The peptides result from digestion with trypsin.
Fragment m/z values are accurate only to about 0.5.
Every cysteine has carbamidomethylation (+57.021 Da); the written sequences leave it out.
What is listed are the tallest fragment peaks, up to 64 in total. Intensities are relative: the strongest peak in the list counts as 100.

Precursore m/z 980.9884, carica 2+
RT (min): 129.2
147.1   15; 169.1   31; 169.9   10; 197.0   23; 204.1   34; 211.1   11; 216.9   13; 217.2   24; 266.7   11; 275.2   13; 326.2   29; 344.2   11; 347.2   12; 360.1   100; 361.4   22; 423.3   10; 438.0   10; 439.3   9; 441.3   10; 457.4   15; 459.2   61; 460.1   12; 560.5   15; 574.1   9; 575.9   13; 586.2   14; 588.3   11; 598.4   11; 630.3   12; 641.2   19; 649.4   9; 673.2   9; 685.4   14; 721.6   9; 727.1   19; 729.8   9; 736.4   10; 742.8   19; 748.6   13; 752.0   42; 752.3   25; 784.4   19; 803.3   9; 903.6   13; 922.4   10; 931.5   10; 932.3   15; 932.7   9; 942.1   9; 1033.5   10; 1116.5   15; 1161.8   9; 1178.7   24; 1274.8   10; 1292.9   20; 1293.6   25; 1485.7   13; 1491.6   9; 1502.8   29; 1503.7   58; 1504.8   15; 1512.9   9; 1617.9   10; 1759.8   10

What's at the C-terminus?
The residue is lysine (K).

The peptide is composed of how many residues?
17 residues in total.

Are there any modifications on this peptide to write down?
Nope.

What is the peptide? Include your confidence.
VPFDPLDTFKSEFYAGK 99%

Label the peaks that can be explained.
- 147.1: y1
- 169.1: a2
- 197.0: b2
- 204.1: y2
- 275.2: y3
- 326.2: b3-H2O
- 344.2: b3
- 441.3: b4-H2O
- 459.2: b4
- 460.1: b4 isotope
- 752.0: y13++
- 784.4: b7
- 931.5: y16++
- 1485.7: y13-NH3
- 1502.8: y13
- 1617.9: y14

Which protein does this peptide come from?
Serine protease inhibitor A3N (Serpina3n, Q91WP6), residues 217 to 233.

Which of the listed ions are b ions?
b2, b3, b4 and b7.

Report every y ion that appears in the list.
y1, y2, y3, y13, y14 and y16.

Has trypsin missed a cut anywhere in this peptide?
No cut occurred after K10, so the count is 1.